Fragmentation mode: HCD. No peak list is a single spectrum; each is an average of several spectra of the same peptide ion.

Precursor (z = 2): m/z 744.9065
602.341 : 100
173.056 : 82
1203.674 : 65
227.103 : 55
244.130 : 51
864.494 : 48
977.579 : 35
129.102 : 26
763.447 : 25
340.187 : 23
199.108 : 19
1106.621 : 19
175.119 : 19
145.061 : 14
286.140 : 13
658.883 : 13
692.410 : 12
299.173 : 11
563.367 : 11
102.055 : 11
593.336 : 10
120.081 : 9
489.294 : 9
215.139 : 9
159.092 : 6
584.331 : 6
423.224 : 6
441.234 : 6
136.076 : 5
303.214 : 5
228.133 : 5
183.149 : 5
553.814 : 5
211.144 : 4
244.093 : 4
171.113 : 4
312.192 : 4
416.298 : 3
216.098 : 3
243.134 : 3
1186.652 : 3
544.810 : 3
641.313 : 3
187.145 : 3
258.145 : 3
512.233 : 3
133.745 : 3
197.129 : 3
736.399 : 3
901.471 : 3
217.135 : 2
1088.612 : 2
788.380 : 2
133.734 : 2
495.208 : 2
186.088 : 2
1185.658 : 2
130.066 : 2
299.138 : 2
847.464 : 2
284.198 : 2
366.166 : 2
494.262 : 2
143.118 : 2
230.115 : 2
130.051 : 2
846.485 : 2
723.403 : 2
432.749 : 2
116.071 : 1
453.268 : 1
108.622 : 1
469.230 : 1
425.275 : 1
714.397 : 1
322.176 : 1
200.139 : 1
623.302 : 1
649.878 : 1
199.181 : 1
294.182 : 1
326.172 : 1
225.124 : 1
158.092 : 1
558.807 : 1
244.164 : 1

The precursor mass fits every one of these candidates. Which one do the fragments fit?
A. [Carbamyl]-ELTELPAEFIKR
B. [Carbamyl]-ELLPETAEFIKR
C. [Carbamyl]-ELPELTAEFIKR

C.

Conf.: firm, 99%
Peak labels: 602.341 [y10^2], 173.056 [b1], 1203.674 [y10], 227.103 [internal-PE], 864.494 [y7], 977.579 [y8], 763.447 [y6], 340.187 [internal-LPE], 199.108 [internal-PE-28], 1106.621 [y9], 175.119 [y1], 145.061 [a1], 286.140 [b2], 658.883 [y11^2], 692.410 [y5], 563.367 [y4], 102.055 [imm(E)], 593.336 [y10-18^2], 120.081 [imm(F)], 489.294 [y8^2], 215.139 [internal-LT], 441.234 [internal-PELT], 303.214 [y2], 183.149 [internal-LP-28], 553.814 [y9^2], 211.144 [internal-LP], 416.298 [y3], 243.134 [internal-EL], 1186.652 [y10-17], 544.810 [y9-18^2], 641.313 [internal-PELTAE], 187.145 [internal-LT-28], 258.145 [a2], 512.233 [b4], 197.129 [internal-LT-18], 736.399 [p-17^2], 1088.612 [y9-18], 1185.658 [y10-18], 847.464 [y7-17], 846.485 [y7-18], 432.749 [y7^2], 453.268 [internal-LPEL], 322.176 [internal-LPE-18], 649.878 [y11-18^2], 225.124 [internal-EL-18], 158.092 [y1-17]